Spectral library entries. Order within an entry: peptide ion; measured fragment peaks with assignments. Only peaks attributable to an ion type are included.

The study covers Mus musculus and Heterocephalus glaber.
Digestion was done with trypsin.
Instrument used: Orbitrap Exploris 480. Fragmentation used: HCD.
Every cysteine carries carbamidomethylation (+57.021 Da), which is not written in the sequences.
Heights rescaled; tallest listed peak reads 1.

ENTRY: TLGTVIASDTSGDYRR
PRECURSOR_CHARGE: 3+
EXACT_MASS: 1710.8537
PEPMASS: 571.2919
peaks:
175.119 ... 0.071 [y1]
187.144 ... 0.836 [a2]
215.139 ... 0.206 [b2]
240.134 ... 0.161 [GTV-H2O internal]
258.146 ... 0.092 [GTV internal]
272.164 ... 0.081 [b3]
427.708 ... 0.229 [y7++]
494.280 ... 0.161 [y3]
528.738 ... 0.090 [y9++]
555.253 ... 0.041 [y10-H2O++]
564.259 ... 0.313 [y10++]
611.798 ... 0.039 [y11-H2O++]
620.800 ... 0.406 [y11++]
670.337 ... 0.172 [y12++]
720.850 ... 0.177 [y13++]
740.361 ... 0.192 [y14-H2O++]
749.369 ... 1.000 [y14++]
805.906 ... 0.058 [y15++]
854.405 ... 0.068 [y7]
1039.448 ... 0.086 [y9-NH3]
1056.475 ... 0.056 [y9]
1110.489 ... 0.085 [y10-NH3]
1127.502 ... 0.067 [y10]
//
Probability: 99%

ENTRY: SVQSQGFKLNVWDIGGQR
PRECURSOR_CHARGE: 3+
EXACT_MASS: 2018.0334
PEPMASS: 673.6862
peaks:
120.081 ... 0.200 [Imm-F]
159.092 ... 0.209 [Imm-W]
159.113 ... 1.000 [a2]
175.120 ... 0.121 [y1]
187.107 ... 0.242 [b2]
216.099 ... 0.136 [QS internal]
228.135 ... 0.121 [VQ internal]
273.119 ... 0.123 [SQG internal]
315.167 ... 0.179 [b3]
417.221 ... 0.625 [y4]
530.308 ... 0.750 [y5]
643.351 ... 0.160 [y11++]
645.333 ... 0.787 [y6]
831.415 ... 0.870 [y7]
844.440 ... 0.098 [b8-H2O]
908.462 ... 0.189 [y16-NH3++]
916.975 ... 0.133 [y16++]
917.471 ... 0.188 [y16++ isotope]
930.481 ... 0.278 [y8]
1044.524 ... 0.414 [y9]
1089.569 ... 0.119 [b10]
1157.608 ... 0.361 [y10]
1489.803 ... 0.091 [y13]
//
Probability: 99%